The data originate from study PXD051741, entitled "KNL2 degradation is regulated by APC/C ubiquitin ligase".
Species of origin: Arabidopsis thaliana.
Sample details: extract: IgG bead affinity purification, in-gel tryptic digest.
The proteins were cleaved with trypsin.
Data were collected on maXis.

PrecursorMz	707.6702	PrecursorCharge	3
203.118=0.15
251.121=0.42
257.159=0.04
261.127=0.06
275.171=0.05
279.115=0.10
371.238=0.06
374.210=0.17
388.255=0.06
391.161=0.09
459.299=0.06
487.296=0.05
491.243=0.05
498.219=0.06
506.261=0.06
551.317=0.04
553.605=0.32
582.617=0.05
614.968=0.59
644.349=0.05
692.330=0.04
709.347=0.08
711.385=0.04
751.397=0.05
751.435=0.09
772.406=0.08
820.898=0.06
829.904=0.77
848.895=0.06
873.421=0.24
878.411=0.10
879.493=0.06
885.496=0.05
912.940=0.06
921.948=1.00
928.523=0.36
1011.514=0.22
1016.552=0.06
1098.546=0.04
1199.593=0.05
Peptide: FMPSPTDEEAHQLSYLQK [0.99]
Calculated monoisotopic mass: 2119.9885 Da | Error: +0.1 ppm | Explained intensity: 62% | Backbone bonds with an ion: 9 of 17 | Measured neutral mass: 2119.989 Da | Order taken from the database: F1-M2, P5-A10, L13-S14, Q17-K18
Fragment assignments: 275.171: y2+, 388.255: y3+, 551.317: y4+, 751.435: y6+, 879.493: y7+, 1016.552: y8+, 829.904: y14++, 873.421: y15++, 582.617: y15+++, 921.948: y16++, 614.968: y16+++, 279.115: b2+, 257.159: y2-H2O+, 820.898: y14-H2O++, 912.940: y16-H2O++, 251.121: a2+, 498.219: internal PSPTD